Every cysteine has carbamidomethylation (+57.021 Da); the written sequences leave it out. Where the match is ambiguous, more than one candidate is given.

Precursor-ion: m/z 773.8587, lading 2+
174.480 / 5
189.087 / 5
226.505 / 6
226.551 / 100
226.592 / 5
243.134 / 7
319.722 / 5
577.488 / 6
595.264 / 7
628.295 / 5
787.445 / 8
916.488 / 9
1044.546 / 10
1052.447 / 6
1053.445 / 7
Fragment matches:
787.445 → y9+
916.488 → y10+
1044.546 → y12+
189.087 → a2+
First choice: SENGDGAEASGVAGIGR, toss-up, 60%; else other, toss-up, 40%
Precursor neutral mass: 1545.703 Da

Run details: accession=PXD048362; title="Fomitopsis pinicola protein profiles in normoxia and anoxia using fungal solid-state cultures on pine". Organism: Fomitopsis pinicola. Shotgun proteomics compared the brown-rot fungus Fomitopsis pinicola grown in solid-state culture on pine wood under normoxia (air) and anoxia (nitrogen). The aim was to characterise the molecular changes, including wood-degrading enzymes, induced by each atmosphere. Protease: trypsin. For these measurements the instrument was Orbitrap Exploris 480.